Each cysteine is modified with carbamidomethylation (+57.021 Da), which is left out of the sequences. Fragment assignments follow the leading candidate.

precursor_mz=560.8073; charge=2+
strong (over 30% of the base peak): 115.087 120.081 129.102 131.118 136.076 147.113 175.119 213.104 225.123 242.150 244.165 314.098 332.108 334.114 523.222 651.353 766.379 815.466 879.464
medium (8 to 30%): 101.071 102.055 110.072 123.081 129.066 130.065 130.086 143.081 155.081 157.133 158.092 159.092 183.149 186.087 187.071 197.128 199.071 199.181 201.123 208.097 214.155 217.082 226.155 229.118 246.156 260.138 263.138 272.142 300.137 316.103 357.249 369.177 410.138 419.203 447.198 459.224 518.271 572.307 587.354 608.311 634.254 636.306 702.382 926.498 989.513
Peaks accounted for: [(101.071, "immonium Q"), (120.081, "immonium F"), (129.102, "y1-H2O"), (130.086, "y1-NH3"), (147.113, "y1"), (214.155, "a2"), (225.123, "b2-NH3"), (226.155, "y2-H2O"), (242.150, "b2"), (244.165, "y2"), (357.249, "y3"), (410.138, "int DFM(ox)"), (523.222, "int LDFM(ox)"), (587.354, "y5-CH4SO"), (651.353, "y5"), (702.382, "y6-CH4SO"), (766.379, "y6"), (815.466, "y7-CH4SO"), (879.464, "y7"), (989.513, "y8-H2O")]
Hits:
#1 LQLDFM(ox)LPK | 99%
Modifications: oxidation on M6; Formula: C52H85N11O14S; Monoisotopic mass: 1119.5998 Da; Error: +0.2 ppm; Matched intensity: 47%; Backbone bonds with an ion: 6 of 8

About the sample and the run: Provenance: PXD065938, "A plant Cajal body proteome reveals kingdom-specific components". The sample was prepared from Nicotiana benthamiana. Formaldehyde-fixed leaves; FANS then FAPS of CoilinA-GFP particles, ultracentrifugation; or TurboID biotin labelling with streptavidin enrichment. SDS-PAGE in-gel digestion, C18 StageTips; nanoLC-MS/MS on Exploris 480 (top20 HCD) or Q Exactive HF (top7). Sample conditions: material: leaf; extract: streptavidin-enriched biotinylated proteins; treatment: biotin labelling; method: Q Exactive HF, top7; pooled peak list. The proteins were cleaved with trypsin. Where isotope peaks gave a fragment's charge, it was converted to its singly charged m/z.